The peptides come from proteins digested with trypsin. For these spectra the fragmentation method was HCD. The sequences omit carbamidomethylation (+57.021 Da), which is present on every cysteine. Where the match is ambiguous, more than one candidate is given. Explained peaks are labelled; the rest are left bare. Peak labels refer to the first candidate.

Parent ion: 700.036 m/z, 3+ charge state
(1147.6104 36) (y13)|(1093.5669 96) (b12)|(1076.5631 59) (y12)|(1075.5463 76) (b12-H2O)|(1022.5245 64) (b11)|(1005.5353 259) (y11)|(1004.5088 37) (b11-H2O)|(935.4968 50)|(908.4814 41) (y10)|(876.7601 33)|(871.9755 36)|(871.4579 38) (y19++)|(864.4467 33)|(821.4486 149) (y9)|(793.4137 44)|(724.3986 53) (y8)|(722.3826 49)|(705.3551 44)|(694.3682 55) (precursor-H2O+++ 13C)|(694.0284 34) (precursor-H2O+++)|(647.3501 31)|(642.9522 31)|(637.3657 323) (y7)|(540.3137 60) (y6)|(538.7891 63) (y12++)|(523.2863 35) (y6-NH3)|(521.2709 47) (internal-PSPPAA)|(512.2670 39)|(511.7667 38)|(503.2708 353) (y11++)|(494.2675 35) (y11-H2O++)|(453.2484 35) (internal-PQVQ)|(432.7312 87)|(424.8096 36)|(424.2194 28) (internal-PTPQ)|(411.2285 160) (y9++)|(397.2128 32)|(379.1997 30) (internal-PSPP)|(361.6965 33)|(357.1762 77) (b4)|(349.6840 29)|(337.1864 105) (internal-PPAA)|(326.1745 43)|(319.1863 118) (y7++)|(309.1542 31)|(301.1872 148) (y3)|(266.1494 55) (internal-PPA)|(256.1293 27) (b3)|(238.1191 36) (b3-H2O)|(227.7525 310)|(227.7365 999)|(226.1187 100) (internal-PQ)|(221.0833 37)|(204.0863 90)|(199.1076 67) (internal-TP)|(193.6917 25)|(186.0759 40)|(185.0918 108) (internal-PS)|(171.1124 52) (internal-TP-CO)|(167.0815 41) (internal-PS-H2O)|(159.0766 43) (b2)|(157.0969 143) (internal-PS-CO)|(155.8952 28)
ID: GTPTPQVQAAAAPSPSPPAAPGK (confident)
PTMs: none
Elemental formula: C92H148N26O30
Intensity explained: 59%
Cleavages seen: 12 of 22
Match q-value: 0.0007
Observed mass: 2097.086 Da
Order not shown by the fragments: G1-T2, P5-A10, P18-A20, P21-K23